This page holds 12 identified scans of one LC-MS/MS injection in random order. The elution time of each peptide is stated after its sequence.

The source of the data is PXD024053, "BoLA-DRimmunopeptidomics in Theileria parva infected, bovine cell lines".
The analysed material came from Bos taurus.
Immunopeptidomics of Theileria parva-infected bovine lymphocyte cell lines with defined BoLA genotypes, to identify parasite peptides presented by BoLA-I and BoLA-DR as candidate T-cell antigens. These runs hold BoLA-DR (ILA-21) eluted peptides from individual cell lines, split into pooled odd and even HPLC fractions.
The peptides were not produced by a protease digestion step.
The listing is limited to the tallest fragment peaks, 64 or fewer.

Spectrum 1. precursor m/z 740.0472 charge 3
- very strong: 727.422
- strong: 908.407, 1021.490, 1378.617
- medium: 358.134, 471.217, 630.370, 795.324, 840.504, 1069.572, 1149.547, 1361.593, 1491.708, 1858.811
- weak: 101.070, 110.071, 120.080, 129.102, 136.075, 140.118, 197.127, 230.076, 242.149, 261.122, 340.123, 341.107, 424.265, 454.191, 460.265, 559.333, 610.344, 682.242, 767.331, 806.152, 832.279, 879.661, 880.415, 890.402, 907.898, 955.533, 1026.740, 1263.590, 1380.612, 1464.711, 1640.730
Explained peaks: 101.070 [imm(Q)]; 110.071 [imm(H)]; 230.076 [internal ND]; 242.149 [internal LQ]; 358.134 [internal QND]; 424.265 [internal PAVR]; 460.265 [y(3)]; 471.217 [internal LQND]; 559.333 [y(4)]; 610.344 [internal PAVRW]; 630.370 [y(5)]; 682.242 [b(6)]; 727.422 [y(6)]; 767.331 [a(7)]; 795.324 [b(7)]; 840.504 [y(7)]; 880.415 [a(8)]; 890.402 [b(8)-18]; 908.407 [b(8)]; 955.533 [y(8)]; 1021.490 [b(9)]; 1069.572 [y(9)]; 1149.547 [b(10)]; 1263.590 [b(11)]; 1361.593 [b(12)-17]; 1378.617 [b(12)]; 1491.708 [b(13)]
Plausible peptides: {"DDEANHLLLQNDLPAVRWV": "confident"}
Recorded at 74.6 min

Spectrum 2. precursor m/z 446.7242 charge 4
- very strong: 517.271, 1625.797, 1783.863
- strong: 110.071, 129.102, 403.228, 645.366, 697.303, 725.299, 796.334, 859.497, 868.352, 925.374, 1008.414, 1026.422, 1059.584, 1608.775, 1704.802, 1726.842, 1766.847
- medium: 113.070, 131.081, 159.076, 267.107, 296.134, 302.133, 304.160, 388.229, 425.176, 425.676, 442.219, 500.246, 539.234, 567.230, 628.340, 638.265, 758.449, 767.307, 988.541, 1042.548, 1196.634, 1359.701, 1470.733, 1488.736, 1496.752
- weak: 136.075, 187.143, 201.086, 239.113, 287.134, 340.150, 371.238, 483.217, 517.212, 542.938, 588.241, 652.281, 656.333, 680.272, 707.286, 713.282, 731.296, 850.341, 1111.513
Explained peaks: 110.071 [imm(H)]; 131.081 [a(2)]; 136.075 [imm(Y)]; 159.076 [b(2)]; 201.086 [internal AE]; 239.113 [internal TH]; 267.107 [internal HE]; 287.134 [y(2)-17]; 296.134 [b(3)]; 302.133 [internal AET]; 304.160 [y(2)]; 403.228 [y(3)]; 425.176 [b(4)]; 442.219 [prec-18(4+)]; 500.246 [y(4)-17]; 517.271 [y(4)]; 567.230 [internal HEYH]; 588.241 [b(5)]; 628.340 [y(5)-17]; 645.366 [y(5)]; 697.303 [a(6)]; 707.286 [b(6)-18]; 725.299 [b(6)]; 758.449 [y(6)]; 796.334 [b(7)]; 859.497 [y(7)]; 925.374 [b(8)]; 988.541 [y(8)]; 1008.414 [b(9)-18]; 1026.422 [b(9)]; 1042.548 [y(9)-17]; 1059.584 [y(9)]; 1196.634 [y(10)]; 1359.701 [y(11)]; 1470.733 [y(12)-18]; 1488.736 [y(12)]; 1608.775 [y(13)-17]; 1625.797 [y(13)]; 1726.842 [y(14)]; 1783.863 [prec]
Plausible peptides: {"GTHEYHAETIKNVRE": "confident"}
Recorded at 24.7 min

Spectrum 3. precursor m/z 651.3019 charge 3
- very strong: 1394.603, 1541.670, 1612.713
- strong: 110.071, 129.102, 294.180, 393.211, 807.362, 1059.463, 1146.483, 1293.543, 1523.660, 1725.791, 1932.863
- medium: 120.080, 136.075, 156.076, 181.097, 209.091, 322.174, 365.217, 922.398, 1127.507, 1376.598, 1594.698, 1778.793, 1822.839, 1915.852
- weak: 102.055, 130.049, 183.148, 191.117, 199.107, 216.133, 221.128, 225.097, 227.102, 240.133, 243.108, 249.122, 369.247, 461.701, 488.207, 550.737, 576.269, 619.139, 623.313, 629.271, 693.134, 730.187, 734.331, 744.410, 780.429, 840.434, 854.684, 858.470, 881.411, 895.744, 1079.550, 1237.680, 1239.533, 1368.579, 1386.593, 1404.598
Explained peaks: 102.055 [a(1)]; 110.071 [imm(H)]; 120.080 [imm(F)]; 136.075 [imm(Y)]; 156.076 [y(1)]; 199.107 [a(2)]; 209.091 [b(2)-18]; 221.128 [internal FT-28]; 225.097 [y(2)-18]; 227.102 [b(2)]; 243.108 [y(2)]; 249.122 [internal FT]; 322.174 [b(3)-18]; 393.211 [b(4)-18]; 461.701 [y(8)(2+)]; 488.207 [y(5)]; 807.362 [y(7)]; 922.398 [y(8)]; 1059.463 [y(9)]; 1127.507 [b(10)-18]; 1146.483 [y(10)]; 1293.543 [y(11)]; 1376.598 [y(12)-18]; 1394.603 [y(12)]; 1523.660 [y(13)-18]; 1541.670 [y(13)]; 1594.698 [y(14)-18]; 1612.713 [y(14)]; 1725.791 [y(15)]; 1778.793 [b(16)-18]; 1822.839 [y(16)]
Plausible peptides: {"EPLAFTFSHDYRGSTSH": "confident"}
Recorded at 43.9 min

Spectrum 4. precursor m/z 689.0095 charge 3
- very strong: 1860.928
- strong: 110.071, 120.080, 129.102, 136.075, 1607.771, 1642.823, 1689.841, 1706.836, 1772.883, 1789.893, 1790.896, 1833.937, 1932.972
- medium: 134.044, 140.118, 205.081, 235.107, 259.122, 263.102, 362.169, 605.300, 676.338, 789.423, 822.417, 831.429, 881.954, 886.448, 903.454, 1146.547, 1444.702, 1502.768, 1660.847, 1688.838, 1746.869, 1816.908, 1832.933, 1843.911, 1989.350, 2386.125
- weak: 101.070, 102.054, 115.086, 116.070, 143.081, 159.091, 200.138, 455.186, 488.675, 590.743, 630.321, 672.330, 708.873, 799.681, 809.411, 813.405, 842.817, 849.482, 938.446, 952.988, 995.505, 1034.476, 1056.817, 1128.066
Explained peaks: 101.070 [imm(Q)]; 115.086 [internal AA-28]; 134.044 [y(1)]; 136.075 [imm(Y)]; 143.081 [internal AA]; 159.091 [imm(W)]; 205.081 [y(2)]; 605.300 [b(5)]; 630.321 [b(11)(2+)]; 676.338 [b(6)]; 789.423 [b(7)]; 1146.547 [b(10)]; 1502.768 [b(13)]; 1660.847 [a(14)]; 1688.838 [b(14)]; 1689.841 [b(14)+i]; 1789.893 [b(15)]; 1790.896 [b(15)+i]; 1832.933 [a(16)]; 1843.911 [b(16)-17]; 1860.928 [b(16)]
Plausible peptides: {"GRDYIALNQDLRSWTAAD": "confident"}
Recorded at 58.6 min

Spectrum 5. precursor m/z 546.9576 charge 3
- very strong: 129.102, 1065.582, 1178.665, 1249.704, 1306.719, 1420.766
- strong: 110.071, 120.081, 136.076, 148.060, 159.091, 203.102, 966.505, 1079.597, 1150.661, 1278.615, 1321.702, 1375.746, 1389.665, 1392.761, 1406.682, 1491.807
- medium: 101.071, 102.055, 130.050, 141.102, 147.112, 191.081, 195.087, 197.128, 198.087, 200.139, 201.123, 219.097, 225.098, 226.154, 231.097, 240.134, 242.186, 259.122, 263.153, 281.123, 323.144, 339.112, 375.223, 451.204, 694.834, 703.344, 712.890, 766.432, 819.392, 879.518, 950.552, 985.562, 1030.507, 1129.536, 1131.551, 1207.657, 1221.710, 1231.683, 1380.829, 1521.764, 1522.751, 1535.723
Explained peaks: 102.055 [imm(E)]; 110.071 [imm(H)]; 130.050 [y(1)-18]; 136.076 [imm(Y)]; 148.060 [y(1)]; 197.128 [b(2)]; 219.097 [y(2)]; 766.432 [b(6)]; 879.518 [b(7)]; 950.552 [b(8)]; 1065.582 [b(9)]; 1178.665 [b(10)]; 1221.710 [a(11)]; 1231.683 [b(11)-18]; 1249.704 [b(11)]; 1306.719 [b(12)]; 1420.766 [b(13)]; 1491.807 [b(14)]; 1522.751 [y(14)-17]
Plausible peptides: {"VPLYRHIADLAGNAE": "confident"}
Recorded at 49.2 min

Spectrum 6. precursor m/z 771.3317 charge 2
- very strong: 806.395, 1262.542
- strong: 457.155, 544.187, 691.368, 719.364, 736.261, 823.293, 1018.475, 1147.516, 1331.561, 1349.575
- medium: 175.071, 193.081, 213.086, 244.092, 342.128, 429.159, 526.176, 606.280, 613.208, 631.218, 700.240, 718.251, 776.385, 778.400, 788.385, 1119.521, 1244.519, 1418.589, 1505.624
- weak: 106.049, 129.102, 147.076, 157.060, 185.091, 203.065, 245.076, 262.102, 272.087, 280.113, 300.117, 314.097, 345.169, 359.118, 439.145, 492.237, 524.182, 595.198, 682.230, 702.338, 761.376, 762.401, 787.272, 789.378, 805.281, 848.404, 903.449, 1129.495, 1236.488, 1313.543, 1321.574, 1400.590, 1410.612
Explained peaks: 106.049 [y(1)]; 175.071 [y(2)-18]; 185.091 [internal SP]; 193.081 [y(2)]; 203.065 [internal DS]; 213.086 [internal PD]; 245.076 [internal DE]; 262.102 [y(3)-18]; 280.113 [y(3)]; 300.117 [internal SPD]; 342.128 [internal PDE]; 345.169 [b(3)]; 429.159 [internal SPDE]; 457.155 [internal PDED]; 492.237 [b(4)]; 524.182 [y(5)]; 544.187 [internal PDEDS]; 606.280 [b(5)]; 631.218 [internal PDEDSS]; 691.368 [a(6)]; 702.338 [b(6)-17]; 718.251 [y(7)-18]; 719.364 [b(6)]; 736.261 [y(7)]; 778.400 [a(7)]; 788.385 [b(7)-18]; 805.281 [y(8)-18]; 806.395 [b(7)]; 823.293 [y(8)]; 903.449 [b(8)]; 1018.475 [b(9)]; 1119.521 [a(10)]; 1147.516 [b(10)]; 1262.542 [b(11)]; 1321.574 [a(12)]; 1331.561 [b(12)-18]; 1349.575 [b(12)]; 1410.612 [y(13)]; 1418.589 [b(13)-18]
Plausible peptides: {"MGRFNISPDEDSSS": "confident"}
Recorded at 43.3 min

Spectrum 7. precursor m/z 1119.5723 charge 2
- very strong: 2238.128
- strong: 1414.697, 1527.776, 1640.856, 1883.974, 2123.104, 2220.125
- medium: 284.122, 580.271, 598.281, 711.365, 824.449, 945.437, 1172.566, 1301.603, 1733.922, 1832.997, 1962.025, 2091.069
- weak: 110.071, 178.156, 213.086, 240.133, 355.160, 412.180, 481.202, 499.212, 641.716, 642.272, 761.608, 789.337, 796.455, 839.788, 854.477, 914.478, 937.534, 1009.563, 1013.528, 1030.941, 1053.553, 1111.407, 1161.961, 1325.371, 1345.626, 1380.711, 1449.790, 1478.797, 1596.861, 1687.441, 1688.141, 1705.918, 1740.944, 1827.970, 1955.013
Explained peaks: 110.071 [imm(H)]; 213.086 [b(2)]; 240.133 [internal PAA]; 284.122 [b(3)]; 355.160 [b(4)]; 412.180 [b(5)]; 481.202 [b(6)-18]; 499.212 [b(6)]; 580.271 [b(7)-18]; 598.281 [b(7)]; 642.272 [y(5)]; 711.365 [b(8)]; 789.337 [y(6)]; 796.455 [a(9)]; 824.449 [b(9)]; 937.534 [b(10)]; 945.437 [y(7)]; 1013.528 [y(18)(2+)]; 1053.553 [y(19)-17(2+)]; 1172.566 [y(9)]; 1301.603 [y(10)]; 1414.697 [y(11)]; 1449.790 [b(14)]; 1527.776 [y(12)]; 1596.861 [b(15)]; 1640.856 [y(13)]; 1705.918 [a(16)]; 1733.922 [b(16)]; 1832.997 [b(17)]; 1883.974 [y(16)]; 1955.013 [y(17)]; 1962.025 [b(18)]; 2091.069 [b(19)]; 2123.104 [y(19)]; 2238.128 [prec]
Plausible peptides: {"DPAAGSVILLENLRFHVEEE": "confident"}
Recorded at 73.6 min

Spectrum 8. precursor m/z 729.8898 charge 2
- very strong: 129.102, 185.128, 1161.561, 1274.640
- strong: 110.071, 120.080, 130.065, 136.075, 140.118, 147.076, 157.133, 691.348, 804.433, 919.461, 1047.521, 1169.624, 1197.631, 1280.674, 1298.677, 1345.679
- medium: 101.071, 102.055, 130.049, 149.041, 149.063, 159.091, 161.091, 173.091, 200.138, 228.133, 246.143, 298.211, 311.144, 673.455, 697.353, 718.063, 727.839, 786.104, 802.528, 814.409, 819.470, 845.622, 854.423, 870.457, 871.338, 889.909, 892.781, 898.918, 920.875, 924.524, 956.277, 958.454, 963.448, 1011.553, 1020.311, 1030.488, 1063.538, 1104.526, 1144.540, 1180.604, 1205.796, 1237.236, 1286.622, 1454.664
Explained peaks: 101.071 [imm(Q)]; 157.133 [a(2)]; 159.091 [imm(W)]; 161.091 [y(2)]; 173.091 [internal TA]; 185.128 [b(2)]; 200.138 [internal LN-28]; 228.133 [internal LN]; 298.211 [b(3)]; 691.348 [y(6)]; 804.433 [y(7)]; 919.461 [y(8)]; 924.524 [b(8)]; 1011.553 [b(9)]; 1030.488 [y(9)-17]; 1047.521 [y(9)]; 1144.540 [y(10)-17]; 1161.561 [y(10)]; 1180.604 [b(10)-17]; 1197.631 [b(10)]; 1274.640 [y(11)]; 1280.674 [b(11)-18]; 1298.677 [b(11)]; 1345.679 [y(12)]
Plausible peptides: {"IALNQDLRSWTAA": "confident"}
Recorded at 59.1 min

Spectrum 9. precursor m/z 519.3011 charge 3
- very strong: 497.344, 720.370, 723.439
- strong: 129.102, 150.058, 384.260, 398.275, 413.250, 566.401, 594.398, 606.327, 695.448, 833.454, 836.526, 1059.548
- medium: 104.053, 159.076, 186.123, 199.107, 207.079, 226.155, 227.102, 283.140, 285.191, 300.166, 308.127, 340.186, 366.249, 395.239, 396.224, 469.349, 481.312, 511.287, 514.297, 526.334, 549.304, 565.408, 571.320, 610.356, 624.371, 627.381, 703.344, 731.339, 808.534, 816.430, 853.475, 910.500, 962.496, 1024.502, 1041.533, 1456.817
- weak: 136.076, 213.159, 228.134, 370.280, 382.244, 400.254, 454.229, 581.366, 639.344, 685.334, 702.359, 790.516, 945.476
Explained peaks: 104.053 [imm(M)]; 129.102 [a(2)]; 150.058 [y(1)]; 159.076 [internal TG]; 186.123 [internal GK]; 199.107 [internal PE-28]; 207.079 [y(2)]; 213.159 [internal VI]; 227.102 [internal PE]; 228.134 [internal LN]; 285.191 [b(3)]; 300.166 [internal NGK]; 308.127 [y(3)]; 340.186 [internal IPE]; 366.249 [b(4)-18]; 384.260 [b(4)]; 398.275 [internal GKVI]; 400.254 [internal GKLT]; 413.250 [internal LNGK]; 454.229 [internal PELN]; 469.349 [a(5)]; 497.344 [b(5)]; 549.304 [y(5)]; 566.401 [a(6)]; 594.398 [b(6)]; 606.327 [y(6)]; 639.344 [internal PELNGK]; 695.448 [a(7)]; 702.359 [y(7)-18]; 703.344 [y(7)-17]; 720.370 [y(7)]; 723.439 [b(7)]; 816.430 [y(8)-17]; 833.454 [y(8)]; 836.526 [b(8)]; 945.476 [y(9)-17]; 962.496 [y(9)]; 1041.533 [y(10)-18]; 1059.548 [y(10)]; 1456.817 [y(14)]
Plausible peptides: {"VGKVIPELNGKLTGM": "confident"}
Recorded at 49.6 min

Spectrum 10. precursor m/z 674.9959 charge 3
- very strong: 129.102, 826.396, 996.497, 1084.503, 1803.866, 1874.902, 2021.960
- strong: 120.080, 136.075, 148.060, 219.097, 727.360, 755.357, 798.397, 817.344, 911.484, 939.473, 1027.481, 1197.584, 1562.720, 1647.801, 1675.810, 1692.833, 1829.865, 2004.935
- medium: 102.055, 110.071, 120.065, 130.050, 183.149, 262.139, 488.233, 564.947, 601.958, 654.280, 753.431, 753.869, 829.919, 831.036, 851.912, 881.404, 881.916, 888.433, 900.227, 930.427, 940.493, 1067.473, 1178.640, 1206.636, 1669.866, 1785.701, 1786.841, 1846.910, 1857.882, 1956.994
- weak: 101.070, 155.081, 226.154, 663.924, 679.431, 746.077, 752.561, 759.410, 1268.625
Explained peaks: 101.070 [imm(Q)]; 102.055 [imm(E)]; 110.071 [imm(H)]; 120.080 [imm(F)]; 136.075 [imm(Y)]; 155.081 [internal GP]; 654.280 [y(5)]; 727.360 [a(6)]; 755.357 [b(6)]; 798.397 [a(7)]; 817.344 [y(6)]; 826.396 [b(7)]; 911.484 [a(8)]; 930.427 [y(7)]; 939.473 [b(8)]; 996.497 [b(9)]; 1027.481 [y(8)]; 1067.473 [y(9)-17]; 1084.503 [y(9)]; 1178.640 [a(11)]; 1197.584 [y(10)]; 1206.636 [b(11)]; 1268.625 [y(11)]
Plausible peptides: {"GQERFHALGPIYYRDSN": "confident"}
Recorded at 40.8 min

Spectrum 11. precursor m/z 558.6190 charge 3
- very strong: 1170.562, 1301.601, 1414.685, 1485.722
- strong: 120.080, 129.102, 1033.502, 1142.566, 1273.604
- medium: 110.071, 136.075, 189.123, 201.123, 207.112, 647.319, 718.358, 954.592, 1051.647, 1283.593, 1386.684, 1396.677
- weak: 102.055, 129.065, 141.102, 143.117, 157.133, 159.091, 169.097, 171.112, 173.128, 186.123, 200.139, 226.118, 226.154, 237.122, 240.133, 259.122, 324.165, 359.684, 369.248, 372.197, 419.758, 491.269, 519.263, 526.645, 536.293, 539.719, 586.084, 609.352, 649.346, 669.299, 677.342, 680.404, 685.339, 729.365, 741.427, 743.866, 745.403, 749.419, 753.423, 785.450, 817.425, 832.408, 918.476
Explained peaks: 110.071 [imm(H)]; 120.080 [imm(F)]; 171.112 [y(2)-18]; 173.128 [internal VT-28]; 189.123 [y(2)]; 201.123 [internal VT]; 324.165 [b(5)(2+)]; 359.684 [b(6)(2+)]; 372.197 [b(3)]; 491.269 [a(4)]; 519.263 [b(4)]; 647.319 [b(5)]; 718.358 [b(6)]; 817.425 [b(7)]; 918.476 [b(8)]; 1033.502 [b(9)]; 1142.566 [a(10)]; 1170.562 [b(10)]; 1273.604 [a(11)]; 1283.593 [b(11)-18]; 1301.601 [b(11)]; 1386.684 [a(12)]; 1396.677 [b(12)-18]; 1414.685 [b(12)]; 1485.722 [b(13)]
Plausible peptides: {"RQSFQAVTDHMLAIG": "confident"}
Recorded at 52.9 min

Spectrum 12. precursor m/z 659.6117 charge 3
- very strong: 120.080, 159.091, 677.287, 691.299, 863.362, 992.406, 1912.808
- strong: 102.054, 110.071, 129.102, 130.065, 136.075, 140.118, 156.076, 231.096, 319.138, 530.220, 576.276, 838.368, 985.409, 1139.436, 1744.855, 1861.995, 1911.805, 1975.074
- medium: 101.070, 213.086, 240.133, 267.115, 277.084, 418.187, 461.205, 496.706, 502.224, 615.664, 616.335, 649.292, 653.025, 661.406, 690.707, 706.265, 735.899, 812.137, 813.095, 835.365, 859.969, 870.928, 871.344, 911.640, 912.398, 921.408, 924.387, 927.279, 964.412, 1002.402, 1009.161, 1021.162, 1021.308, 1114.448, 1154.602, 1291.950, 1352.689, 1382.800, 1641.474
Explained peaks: 102.054 [imm(E)]; 110.071 [imm(H)]; 120.080 [imm(F)]; 136.075 [imm(Y)]; 156.076 [y(1)]; 159.091 [imm(W)]; 277.084 [internal EM(ox)]; 319.138 [y(2)]; 496.706 [b(7)(2+)]; 502.224 [a(4)]; 530.220 [b(4)]; 576.276 [y(5)]; 649.292 [a(5)]; 677.287 [b(5)]; 691.299 [y(6)]; 835.365 [a(6)]; 838.368 [y(7)]; 863.362 [b(6)]; 921.408 [y(8)-64]; 964.412 [a(7)]; 985.409 [y(8)]; 992.406 [b(7)]; 1114.448 [y(9)]; 1139.436 [b(8)]
Plausible peptides: {"DREEFWEM(ox)FDGSLYH": "confident"}
Recorded at 68.0 min